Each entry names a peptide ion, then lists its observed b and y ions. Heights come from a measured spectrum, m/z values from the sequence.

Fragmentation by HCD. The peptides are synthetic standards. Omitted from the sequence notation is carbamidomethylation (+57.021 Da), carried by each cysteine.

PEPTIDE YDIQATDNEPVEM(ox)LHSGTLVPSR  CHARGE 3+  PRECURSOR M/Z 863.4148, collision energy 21
279.098(15.8%) (b2)
359.204(15.8%) (y3)
392.182(21.1%) (b3)
520.240(31.6%) (b4)
591.277(36.8%) (b5)
671.843(5.3%) (y12^2)
692.325(10.5%) (b6)
769.903(68.4%) (y14^2)
807.352(5.3%) (b7)
834.425(15.8%) (y15^2)
891.446(26.3%) (y16^2)
948.960(47.4%) (y17^2)
999.483(100.0%) (y18^2)
1035.002(100.0%) (y19^2)
1050.438(10.5%) (b9)
1099.031(26.3%) (y20^2)

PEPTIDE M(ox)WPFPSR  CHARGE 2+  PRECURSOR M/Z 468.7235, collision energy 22
302.166(5.0%) (y5^2)
334.122(32.0%) (b2)
359.204(6.0%) (y3)
395.206(1.0%) (y6^2)
431.175(1.0%) (b3)
506.272(5.0%) (y4)
578.243(2.0%) (b4)
603.325(100.0%) (y5)
789.404(2.0%) (y6)

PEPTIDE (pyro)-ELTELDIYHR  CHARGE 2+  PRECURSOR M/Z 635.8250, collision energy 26
175.119(33.0%) (y1)
225.123(4.0%) (b2)
312.178(42.0%) (y2)
326.171(34.0%) (b3)
408.722(17.0%) (y6^2)
455.214(51.0%) (b4)
473.243(16.0%) (y7^2)
475.241(66.0%) (y3)
523.767(42.0%) (y8^2)
568.298(16.0%) (b5)
580.309(36.0%) (y9^2)
588.325(44.0%) (y4)
683.325(31.0%) (b6)
703.352(100.0%) (y5)
796.409(12.0%) (b7)
816.436(60.0%) (y6)
945.479(19.0%) (y7)
1046.526(6.0%) (y8)
1096.531(9.0%) (b9)

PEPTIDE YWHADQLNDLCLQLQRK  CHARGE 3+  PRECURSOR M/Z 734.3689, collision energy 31
147.113(50.0%) (y1)
303.214(10.0%) (y2)
350.150(20.0%) (b2)
431.272(30.0%) (y3)
473.269(20.0%) (y7^2)
487.209(70.0%) (b3)
529.811(10.0%) (y8^2)
544.357(40.0%) (y4)
572.246(40.0%) (b9^2)
644.346(10.0%) (y10^2)
672.415(70.0%) (y5)
700.888(10.0%) (y11^2)
764.917(10.0%) (y12^2)
785.499(60.0%) (y6)
801.331(10.0%) (b6)
822.430(30.0%) (y13^2)
857.949(70.0%) (y14^2)
914.416(10.0%) (b7)
926.478(100.0%) (y15^2)
945.530(80.0%) (y7)
1058.614(20.0%) (y8)
1143.485(40.0%) (b9)
1173.641(10.0%) (y9)

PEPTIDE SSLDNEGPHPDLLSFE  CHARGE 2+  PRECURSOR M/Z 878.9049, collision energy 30
148.060(31.0%) (y1)
175.071(13.0%) (b2)
288.155(4.0%) (b3)
295.129(100.0%) (y2)
382.161(21.0%) (y3)
403.182(15.0%) (b4)
495.245(4.0%) (y4)
517.225(4.0%) (b5)
575.244(3.0%) (b11^2)
631.786(7.0%) (b12^2)
646.268(11.0%) (b6)
688.328(5.0%) (b13^2)
731.844(7.0%) (b14^2)
791.873(8.0%) (y14^2)
805.378(3.0%) (b15^2)
820.409(13.0%) (y7)
937.401(19.0%) (b9)
957.468(6.0%) (y8)
1054.520(6.0%) (y9)
1111.542(33.0%) (y10)
1149.481(12.0%) (b11)
1240.584(9.0%) (y11)
1262.565(21.0%) (b12)
1354.627(13.0%) (y12)
1375.649(58.0%) (b13)
1462.681(29.0%) (b14)
1469.654(18.0%) (y13)
1582.738(2.0%) (y14)
1609.749(2.0%) (b15)

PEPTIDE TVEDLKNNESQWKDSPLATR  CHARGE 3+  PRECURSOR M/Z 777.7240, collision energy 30
175.119(13.0%) (y1)
201.123(48.0%) (b2)
276.167(11.0%) (y2)
330.166(8.0%) (b3)
347.204(11.0%) (y3)
445.193(14.0%) (b4)
460.288(4.0%) (y4)
557.341(40.0%) (y5)
644.373(65.0%) (y6)
759.400(100.0%) (y7)
766.379(5.0%) (y13^2)
786.886(6.0%) (b13^2)
823.400(6.0%) (y14^2)
887.448(27.0%) (y15^2)
943.990(18.0%) (y16^2)
992.984(6.0%) (b17^2)
1066.024(55.0%) (y18^2)
1130.532(6.0%) (b10)
1645.793(4.0%) (y14)

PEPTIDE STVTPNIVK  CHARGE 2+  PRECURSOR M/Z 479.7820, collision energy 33
147.113(16.0%) (y1)
189.087(34.0%) (b2)
246.181(11.0%) (y2)
285.684(6.0%) (y5^2)
288.155(3.0%) (b3)
336.208(3.0%) (y6^2)
359.265(8.0%) (y3)
389.203(4.0%) (b4)
473.308(7.0%) (y4)
570.361(100.0%) (y5)
671.409(76.0%) (y6)
770.477(53.0%) (y7)

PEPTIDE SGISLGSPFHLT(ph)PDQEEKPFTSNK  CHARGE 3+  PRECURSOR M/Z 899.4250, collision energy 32
145.061(7.0%) (b2)
147.113(12.0%) (y1)
258.145(51.0%) (b3)
261.156(12.0%) (y2)
345.177(59.0%) (b4)
348.188(13.0%) (y3)
411.229(5.0%) (y7^2)
449.235(17.0%) (y4)
458.261(9.0%) (b5)
596.304(12.0%) (y5)
602.314(5.0%) (b7)
604.301(11.0%) (y10^2)
693.357(100.0%) (y6)
710.341(37.0%) (y12^2)
821.452(20.0%) (y7)
857.390(13.0%) (y14^2)
925.920(14.0%) (y15^2)
950.494(21.0%) (y8)
983.495(5.0%) (b10)
1047.980(33.0%) (y17^2)
1079.537(12.0%) (y9)
1091.496(10.0%) (y18^2)
1096.579(8.0%) (b11)
1120.007(48.0%) (y19^2)
1176.549(19.0%) (y20^2)
1207.595(17.0%) (y10)
1220.065(34.0%) (y21^2)
1419.675(49.0%) (y12)

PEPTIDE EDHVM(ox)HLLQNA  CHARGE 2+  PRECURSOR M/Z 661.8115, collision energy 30
204.098(57.0%) (y2)
332.156(40.0%) (y3)
382.136(29.0%) (b3)
383.153(19.0%) (b6^2)
439.695(56.0%) (b7^2)
481.204(13.0%) (b4)
496.237(42.0%) (b8^2)
560.266(100.0%) (b9^2)
617.288(34.0%) (b10^2)
628.240(19.0%) (b5)
765.298(45.0%) (b6)
842.419(14.0%) (y7)
878.383(52.0%) (b7)
991.467(75.0%) (b8)
1119.525(26.0%) (b9)